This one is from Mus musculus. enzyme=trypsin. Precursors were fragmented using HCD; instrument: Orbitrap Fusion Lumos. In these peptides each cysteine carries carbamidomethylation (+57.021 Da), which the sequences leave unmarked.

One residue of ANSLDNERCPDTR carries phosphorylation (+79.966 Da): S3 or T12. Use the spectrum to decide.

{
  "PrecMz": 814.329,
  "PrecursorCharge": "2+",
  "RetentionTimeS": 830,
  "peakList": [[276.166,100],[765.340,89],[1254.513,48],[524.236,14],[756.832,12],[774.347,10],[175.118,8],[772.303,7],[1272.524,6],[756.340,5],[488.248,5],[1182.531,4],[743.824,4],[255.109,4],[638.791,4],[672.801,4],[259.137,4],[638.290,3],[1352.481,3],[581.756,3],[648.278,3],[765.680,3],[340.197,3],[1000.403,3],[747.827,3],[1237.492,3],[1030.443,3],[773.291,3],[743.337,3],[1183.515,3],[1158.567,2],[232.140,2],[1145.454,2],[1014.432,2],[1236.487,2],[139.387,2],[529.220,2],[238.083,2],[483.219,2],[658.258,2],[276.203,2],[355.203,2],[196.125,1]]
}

The site is S3, that is, ANS[+79.9663]LDNERCPDTR. y2 at 276.166, y4 at 488.248 and y8++ at 524.236 will fit S3 but will not fit T12.

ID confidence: almost certain, 99%
Explained peaks: 175.12 is y1; 255.11 is b3-H3PO4; 259.14 is y2-NH3; 276.17 is y2; 483.22 is b5-H3PO4; 488.25 is y4; 524.24 is y8++; 529.22 is int. RCPD; 581.76 is y9++; 638.29 is y10++; 638.79 is y10++ isotope; 648.28 is y5; 672.80 is y11-H3PO4++; 765.34 is prec-H3PO4++; 1030.44 is y8-NH3; 1145.45 is y9-NH3; 1254.51 is b11-H3PO4; 1352.48 is b11